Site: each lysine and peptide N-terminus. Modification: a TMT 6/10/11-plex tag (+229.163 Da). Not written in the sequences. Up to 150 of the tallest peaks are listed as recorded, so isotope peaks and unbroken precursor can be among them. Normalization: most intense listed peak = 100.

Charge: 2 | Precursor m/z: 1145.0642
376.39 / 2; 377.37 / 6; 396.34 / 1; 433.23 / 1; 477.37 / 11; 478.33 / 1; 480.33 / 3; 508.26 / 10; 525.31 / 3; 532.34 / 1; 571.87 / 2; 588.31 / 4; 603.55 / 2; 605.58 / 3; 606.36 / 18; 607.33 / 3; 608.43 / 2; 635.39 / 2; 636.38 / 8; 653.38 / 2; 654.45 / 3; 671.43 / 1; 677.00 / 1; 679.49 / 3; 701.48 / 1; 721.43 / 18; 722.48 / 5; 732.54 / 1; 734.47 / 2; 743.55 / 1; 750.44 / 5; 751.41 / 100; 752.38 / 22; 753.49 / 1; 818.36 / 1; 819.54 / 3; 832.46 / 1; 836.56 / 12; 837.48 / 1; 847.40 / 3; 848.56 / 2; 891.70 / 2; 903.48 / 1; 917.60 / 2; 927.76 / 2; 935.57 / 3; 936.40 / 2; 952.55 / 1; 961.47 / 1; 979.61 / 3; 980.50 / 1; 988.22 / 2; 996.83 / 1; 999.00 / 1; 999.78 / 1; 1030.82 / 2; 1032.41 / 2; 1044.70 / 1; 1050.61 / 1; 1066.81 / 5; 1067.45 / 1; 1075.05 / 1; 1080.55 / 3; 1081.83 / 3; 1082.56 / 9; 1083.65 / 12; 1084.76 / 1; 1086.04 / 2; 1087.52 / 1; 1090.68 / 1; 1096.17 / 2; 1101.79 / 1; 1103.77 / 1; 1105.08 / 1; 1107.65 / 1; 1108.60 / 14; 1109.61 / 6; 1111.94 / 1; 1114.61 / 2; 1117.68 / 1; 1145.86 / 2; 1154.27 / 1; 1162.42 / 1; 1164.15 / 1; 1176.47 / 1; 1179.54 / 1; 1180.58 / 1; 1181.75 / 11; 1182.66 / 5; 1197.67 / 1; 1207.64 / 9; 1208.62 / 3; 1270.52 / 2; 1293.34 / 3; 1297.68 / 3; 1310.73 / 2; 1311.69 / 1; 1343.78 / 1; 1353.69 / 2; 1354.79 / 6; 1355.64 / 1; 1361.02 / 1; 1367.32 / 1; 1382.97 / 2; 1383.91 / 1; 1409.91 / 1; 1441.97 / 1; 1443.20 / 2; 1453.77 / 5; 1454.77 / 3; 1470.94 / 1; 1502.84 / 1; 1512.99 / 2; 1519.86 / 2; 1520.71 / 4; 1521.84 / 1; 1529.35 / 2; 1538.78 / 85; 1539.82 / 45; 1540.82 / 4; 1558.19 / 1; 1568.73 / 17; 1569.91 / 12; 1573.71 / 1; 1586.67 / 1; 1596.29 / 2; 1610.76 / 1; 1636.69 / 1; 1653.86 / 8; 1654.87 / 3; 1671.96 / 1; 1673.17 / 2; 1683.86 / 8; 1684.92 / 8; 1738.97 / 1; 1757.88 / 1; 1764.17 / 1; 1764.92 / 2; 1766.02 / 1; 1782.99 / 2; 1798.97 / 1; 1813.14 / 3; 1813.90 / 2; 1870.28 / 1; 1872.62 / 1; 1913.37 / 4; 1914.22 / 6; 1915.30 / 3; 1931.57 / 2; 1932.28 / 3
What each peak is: 377.37 (b1); 477.37 (y2); 478.33 (y2+i); 480.33 (a2); 508.26 (b2); 606.36 (y3); 607.33 (y3+i); 636.38 (b3); 721.43 (y4); 722.48 (y4+i); 751.41 (b4); 752.38 (b4+i); 819.54 (y5-NH3); 836.56 (y5); 837.48 (y5+i); 935.57 (y6); 979.61 (b6); 980.50 (b6+i); 1080.55 (a7); 1082.56 (y7); 1108.60 (b7); 1109.61 (b7+i); 1181.75 (y8); 1182.66 (y8+i); 1207.64 (b8); 1208.62 (b8+i); 1354.79 (b9); 1355.64 (b9+i); 1453.77 (b10); 1454.77 (b10+i); 1520.71 (y11-H2O); 1538.78 (y11); 1539.82 (y11+i); 1568.73 (b11); 1569.91 (b11+i); 1653.86 (y12); 1654.87 (y12+i); 1683.86 (b12); 1684.92 (b12+i)
Possible identities:
  FMQDPMEVFVDDETK - very high
Mods: only the fixed ones | Elemental formula: C96[13C]8H159N19[15N]2O32S2 | Precursor mass error: +1.2 ppm | Share of listed intensity explained: 71% | Protein match: ATP-dependent RNA helicase DDX39A (DDX39A, O00148) | Neutral mass: 2288.114 Da

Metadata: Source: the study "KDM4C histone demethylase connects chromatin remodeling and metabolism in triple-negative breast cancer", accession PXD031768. Sample from Homo sapiens. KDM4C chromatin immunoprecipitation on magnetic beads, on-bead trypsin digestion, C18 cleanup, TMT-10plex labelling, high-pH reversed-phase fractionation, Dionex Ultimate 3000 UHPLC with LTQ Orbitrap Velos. Experimental condition: extract: KDM4C chromatin immunoprecipitation (RIME). Proteins were subjected to digestion with trypsin. Peptides were fragmented with CID and the spectra were recorded on LTQ Orbitrap Velos. Fragment tolerance: 0.5 m/z.